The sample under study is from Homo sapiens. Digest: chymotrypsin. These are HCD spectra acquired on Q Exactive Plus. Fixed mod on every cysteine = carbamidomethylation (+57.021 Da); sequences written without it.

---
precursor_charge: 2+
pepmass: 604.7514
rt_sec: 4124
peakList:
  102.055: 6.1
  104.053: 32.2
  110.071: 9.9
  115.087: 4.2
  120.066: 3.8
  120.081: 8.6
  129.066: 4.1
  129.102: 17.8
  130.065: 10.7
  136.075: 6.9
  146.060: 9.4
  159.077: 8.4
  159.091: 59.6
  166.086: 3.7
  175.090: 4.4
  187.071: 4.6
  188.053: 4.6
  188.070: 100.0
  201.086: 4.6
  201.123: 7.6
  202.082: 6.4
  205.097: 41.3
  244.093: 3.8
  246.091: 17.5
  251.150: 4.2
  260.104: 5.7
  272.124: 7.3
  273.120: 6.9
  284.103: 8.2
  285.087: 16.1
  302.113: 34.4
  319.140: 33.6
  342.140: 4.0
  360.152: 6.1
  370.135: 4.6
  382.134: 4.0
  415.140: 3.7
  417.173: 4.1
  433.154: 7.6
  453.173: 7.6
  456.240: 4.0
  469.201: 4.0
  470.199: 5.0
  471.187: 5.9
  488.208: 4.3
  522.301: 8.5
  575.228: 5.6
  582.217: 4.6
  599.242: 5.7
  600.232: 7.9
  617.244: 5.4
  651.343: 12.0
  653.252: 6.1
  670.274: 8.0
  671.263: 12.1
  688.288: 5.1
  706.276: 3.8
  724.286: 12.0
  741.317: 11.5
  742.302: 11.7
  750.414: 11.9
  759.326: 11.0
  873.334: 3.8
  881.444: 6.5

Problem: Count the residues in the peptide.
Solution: 12 residues in total.

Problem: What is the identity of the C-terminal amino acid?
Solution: Tryptophan (W).

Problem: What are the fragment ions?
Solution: 205.10: y1 +W, 319.14: y2 +N, 159.08: b2 +TG, 273.12: b3 +N, 360.15: b4 +S, 417.17: b5 +G, 488.21: b6 +A, 617.24: b7 +E, 688.29: b8 +A, 759.33: b9 +A, 302.11: y2-NH3, 433.15: y3-NH3, 575.23: y5-NH3, 342.14: b4-H2O, 470.20: b6-H2O, 471.19: b6-NH3, 599.24: b7-H2O, 600.23: b7-NH3, 670.27: b8-H2O, 671.26: b8-NH3, 741.32: b9-H2O, 742.30: b9-NH3, 873.33: b10-NH3, 129.07: internal GA, 201.09: internal AE, 202.08: internal NS, 246.09: internal MN, 272.12: internal AEA, 102.06: Imm-E, 104.05: Imm-M, 159.09: Imm-W

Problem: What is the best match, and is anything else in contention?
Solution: TGNSGAEAAMNW
ID confidence: very strong, 99%

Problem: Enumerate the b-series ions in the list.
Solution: b2, b3, b4, b5, b6, b7, b8 and b9.

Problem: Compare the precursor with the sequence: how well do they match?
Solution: Calc. m/z 604.7537, error -3.8 ppm.

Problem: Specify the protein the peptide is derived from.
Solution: Ubiquitin carboxyl-terminal hydrolase 5 (USP5, P45974), residues 680 to 691.

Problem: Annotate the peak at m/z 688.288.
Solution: m/z 688.288 is labelled b8, which refers to the first 8 residues (TGNSGAEA), charge 1+.